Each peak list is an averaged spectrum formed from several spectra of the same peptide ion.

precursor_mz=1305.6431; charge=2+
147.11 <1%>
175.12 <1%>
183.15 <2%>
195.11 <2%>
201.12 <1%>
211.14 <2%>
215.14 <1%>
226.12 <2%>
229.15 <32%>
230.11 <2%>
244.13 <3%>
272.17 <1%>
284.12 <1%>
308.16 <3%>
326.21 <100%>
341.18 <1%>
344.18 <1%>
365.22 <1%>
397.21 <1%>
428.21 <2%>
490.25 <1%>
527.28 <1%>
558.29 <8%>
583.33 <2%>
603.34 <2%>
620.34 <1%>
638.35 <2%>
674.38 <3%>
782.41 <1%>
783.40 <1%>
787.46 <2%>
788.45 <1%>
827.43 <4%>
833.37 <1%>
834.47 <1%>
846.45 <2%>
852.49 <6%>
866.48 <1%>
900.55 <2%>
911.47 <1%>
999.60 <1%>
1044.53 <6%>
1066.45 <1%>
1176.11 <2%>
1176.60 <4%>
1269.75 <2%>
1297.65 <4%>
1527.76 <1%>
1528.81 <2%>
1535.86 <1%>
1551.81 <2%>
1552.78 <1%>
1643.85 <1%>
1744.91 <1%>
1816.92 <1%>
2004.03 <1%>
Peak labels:
147.11,y1+
490.25,y4+
603.34,y5+
674.38,y6+
787.46,y7+
900.55,y8+
999.60,y9+
1269.75,y12+
1528.81,y14+
1643.85,y15+
1744.91,y16+
244.13,b2+
341.18,b3+
428.21,b4+
229.15,y2-NH3+
226.12,b2-H2O+
Best candidate: DKPSYGM(ox)ATDMQGNVVLLALDEVK (likely, 75%) / DKPSYGMATDM(ox)QGNVVLLALDEVK (long shot, 25%)
The site of the modification is ambiguous.

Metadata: The analysed material came from Escherichia coli. Fragmentation = HCD.